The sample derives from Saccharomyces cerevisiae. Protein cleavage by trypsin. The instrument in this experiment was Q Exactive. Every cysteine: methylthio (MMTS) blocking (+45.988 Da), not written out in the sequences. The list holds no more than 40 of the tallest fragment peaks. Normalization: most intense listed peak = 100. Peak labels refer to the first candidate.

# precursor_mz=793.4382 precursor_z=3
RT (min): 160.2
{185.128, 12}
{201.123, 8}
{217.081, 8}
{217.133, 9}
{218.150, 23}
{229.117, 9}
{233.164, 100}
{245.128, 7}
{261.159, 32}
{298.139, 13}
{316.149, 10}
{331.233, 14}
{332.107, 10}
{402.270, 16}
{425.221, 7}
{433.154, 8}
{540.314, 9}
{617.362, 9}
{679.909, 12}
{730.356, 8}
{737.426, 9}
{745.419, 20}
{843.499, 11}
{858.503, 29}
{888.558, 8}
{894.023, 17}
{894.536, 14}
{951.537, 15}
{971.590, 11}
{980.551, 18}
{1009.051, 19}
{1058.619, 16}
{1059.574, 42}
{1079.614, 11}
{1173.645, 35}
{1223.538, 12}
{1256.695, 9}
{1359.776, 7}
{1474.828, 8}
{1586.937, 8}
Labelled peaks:
233.16  a2
1059.57  y19++
261.16  b2
218.15  y2
1009.05  y18++
894.02  y16++
402.27  y4
951.54  y17++
331.23  y3
298.14  int. DTV-H2O
679.91  y12++
185.13  int. IA
843.50  y15++
332.11  int. TDD
316.15  int. DTV
229.12  int. LD
737.43  y13++
1586.94  y14
201.12  y2-NH3
217.08  int. TD
888.56  y8
433.15  int. TDDT
Candidate peptides:
- LFTDDTVLDNVTRPYLIALAK, 0.99
Modified residues: none
Chemical formula: C109H176N26O33
Error: +1.5 ppm
Bonds covered: 12 of 20
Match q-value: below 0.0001
Protein: LETM1 domain-containing protein YLH47, mitochondrial (YLH47, Q06493)
Position in protein: 237-257
Measured neutral mass: 2377.293 Da
Order taken from the database: L1-F2, N10-R13, P14-I17, A20-K21